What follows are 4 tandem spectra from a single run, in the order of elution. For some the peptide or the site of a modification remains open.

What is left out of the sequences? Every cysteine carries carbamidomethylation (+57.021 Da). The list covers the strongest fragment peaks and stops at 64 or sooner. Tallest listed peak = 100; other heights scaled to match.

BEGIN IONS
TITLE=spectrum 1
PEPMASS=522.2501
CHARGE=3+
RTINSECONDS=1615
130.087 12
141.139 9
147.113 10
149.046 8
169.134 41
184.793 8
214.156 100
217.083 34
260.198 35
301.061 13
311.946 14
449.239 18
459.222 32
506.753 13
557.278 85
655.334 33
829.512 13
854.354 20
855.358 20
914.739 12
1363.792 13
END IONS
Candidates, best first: unassigned

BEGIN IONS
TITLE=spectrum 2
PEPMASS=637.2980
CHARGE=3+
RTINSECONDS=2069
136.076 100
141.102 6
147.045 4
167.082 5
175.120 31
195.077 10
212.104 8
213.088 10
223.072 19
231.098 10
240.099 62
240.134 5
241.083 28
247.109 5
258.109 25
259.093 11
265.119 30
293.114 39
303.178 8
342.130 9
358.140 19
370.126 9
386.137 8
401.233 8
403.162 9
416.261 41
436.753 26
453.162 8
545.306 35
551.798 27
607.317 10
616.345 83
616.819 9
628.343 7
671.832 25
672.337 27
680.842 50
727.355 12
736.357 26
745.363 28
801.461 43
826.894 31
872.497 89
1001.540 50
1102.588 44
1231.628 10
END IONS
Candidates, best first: none found

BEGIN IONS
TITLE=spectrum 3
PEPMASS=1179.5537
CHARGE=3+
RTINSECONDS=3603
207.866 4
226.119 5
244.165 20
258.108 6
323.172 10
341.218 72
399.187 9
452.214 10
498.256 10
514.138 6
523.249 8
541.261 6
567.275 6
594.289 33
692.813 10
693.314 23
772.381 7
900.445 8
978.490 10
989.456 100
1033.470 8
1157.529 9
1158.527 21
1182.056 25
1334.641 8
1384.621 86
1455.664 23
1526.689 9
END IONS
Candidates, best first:
  EVSTVSESVQEPLSSPPQEAAPEEEQSQSEPPK (strong)
Ions assigned: y18++ at 989.456; y12 at 1384.621; y3 at 341.218; int PPQEAA at 594.289; y13 at 1455.664; y10 at 1158.527; y2 at 244.165; b5-H2O at 498.256; int PPQE at 452.214; y12++ at 692.813; int PPQ at 323.172; y14 at 1526.689; b4-H2O at 399.187; b11-H2O at 1157.529; y8 at 900.445; int PPQEA at 523.249; y7 at 772.381; int QE at 258.108; int PQ at 226.119

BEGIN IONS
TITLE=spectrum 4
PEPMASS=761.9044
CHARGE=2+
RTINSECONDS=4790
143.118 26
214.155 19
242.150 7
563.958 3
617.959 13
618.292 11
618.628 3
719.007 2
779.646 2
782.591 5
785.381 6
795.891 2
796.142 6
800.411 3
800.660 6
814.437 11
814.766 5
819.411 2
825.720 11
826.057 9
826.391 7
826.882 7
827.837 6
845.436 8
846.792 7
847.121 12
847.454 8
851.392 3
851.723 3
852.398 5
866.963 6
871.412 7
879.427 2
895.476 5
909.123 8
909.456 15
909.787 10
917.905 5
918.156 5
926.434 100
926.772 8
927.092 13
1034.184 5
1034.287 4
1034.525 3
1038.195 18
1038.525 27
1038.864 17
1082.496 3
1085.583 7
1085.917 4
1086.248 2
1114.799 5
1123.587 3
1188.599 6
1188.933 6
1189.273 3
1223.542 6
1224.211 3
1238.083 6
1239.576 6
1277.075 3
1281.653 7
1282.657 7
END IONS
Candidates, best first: unknown

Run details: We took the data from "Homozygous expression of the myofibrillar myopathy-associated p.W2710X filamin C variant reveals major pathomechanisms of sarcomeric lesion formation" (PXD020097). The sample analysed here came from Mus musculus. The study examines homozygous knock-in mice carrying the myofibrillar myopathy-associated filamin C p.W2711X truncation to uncover mechanisms of sarcomeric lesion formation. Type I and type II fibers were laser-microdissected from soleus muscle of homozygous and wild-type mice and compared by label-free spectral-counting proteomics. Conditions of this sample: material: soleus muscle fiber sarcoplasm, laser-microdissected; extract: tryptic digest. Enzyme used for proteolysis: trypsin. Recorded on Q Exactive.